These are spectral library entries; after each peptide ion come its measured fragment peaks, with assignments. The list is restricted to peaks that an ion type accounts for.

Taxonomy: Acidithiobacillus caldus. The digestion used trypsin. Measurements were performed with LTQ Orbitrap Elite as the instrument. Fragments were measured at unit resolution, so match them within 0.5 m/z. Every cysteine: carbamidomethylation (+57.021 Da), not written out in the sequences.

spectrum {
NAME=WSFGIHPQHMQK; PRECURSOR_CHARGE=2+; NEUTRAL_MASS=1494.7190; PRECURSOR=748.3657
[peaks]
[403.2, 41] <b3-H2O+>
[406.2, 131] <y3+>
[453.2, 25] <y7++>
[460.3, 23] <b4-H2O+>
[478.3, 28] <b4+>
[538.3, 61] <y9++>
[543.3, 135] <y4+>
[563.3, 124] <a5+>
[573.4, 111] <b5-H2O+>
[591.3, 111] <b5+>
[611.8, 393] <y10++>
[655.4, 169] <y11++>
[675.4, 588] <b11++>
[728.4, 728] <b6+>
[729.4, 320] <b6+ iso1>
[739.4, 828] <parent-H2O++>
[768.5, 999] <y6+>
[769.4, 315] <y6+ iso1>
[797.4, 159] <a7+>
[887.5, 198] <y7-H2O+>
[905.5, 615] <y7+>
[906.5, 222] <y7+ iso1>
[953.5, 84] <b8+>
[954.6, 37] <b8+ iso1>
[1018.6, 54] <y8+>
[1019.5, 23] <y8+ iso1>
[1073.5, 27] <b9-NH3+>
[1075.6, 122] <y9+>
[1076.5, 26] <y9+ iso1>
[1090.6, 155] <b9+>
[1091.6, 86] <b9+ iso1>
[1221.6, 176] <b10+>
[1349.6, 56] <b11+>
[1350.6, 23] <b11+ iso1>
}
Estimated confidence: 99%

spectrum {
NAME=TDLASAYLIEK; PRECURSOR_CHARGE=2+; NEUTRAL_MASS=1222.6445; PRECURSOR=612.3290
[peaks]
[217.0, 73] <b2+>
[330.1, 254] <b3+>
[383.2, 549] <b4-H2O+>
[384.2, 134] <b4-H2O+ iso1>
[389.2, 129] <y3+>
[401.2, 221] <b4+>
[541.2, 280] <b6-H2O+>
[603.3, 595] <parent-H2O++>
[665.4, 443] <y5+>
[736.4, 206] <y6+>
[823.5, 999] <y7+>
[894.5, 514] <y8+>
[948.5, 82] <b9+>
[1007.6, 433] <y9+>
[1077.4, 78] <b10+>
}
Estimated confidence: 99%

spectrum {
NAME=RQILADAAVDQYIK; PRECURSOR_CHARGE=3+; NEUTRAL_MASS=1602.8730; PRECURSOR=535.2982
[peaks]
[260.2, 64] <y2+>
[291.6, 23] <b5++>
[349.3, 29] <b6++>
[383.2, 190] <y6++>
[384.7, 256] <b7++>
[406.2, 78] <y3-NH3+>
[411.3, 63] <b8-H2O++>
[420.3, 460] <b8++>
[469.8, 443] <b9++>
[527.3, 80] <b10++>
[529.3, 134] <parent-H2O+++>
[551.4, 72] <y4+>
[651.4, 192] <y12-H2O++>
[666.4, 632] <y5+>
[672.9, 361] <b12++>
[729.5, 999] <b13++>
[765.5, 587] <y6+>
[768.6, 221] <b7+>
[821.5, 34] <b8-H2O+>
[836.5, 163] <y7+>
[837.5, 57] <y7+ iso1>
[839.6, 260] <b8+>
[840.6, 30] <b8+ iso1>
[907.6, 10] <y8+>
}
Estimated confidence: 99%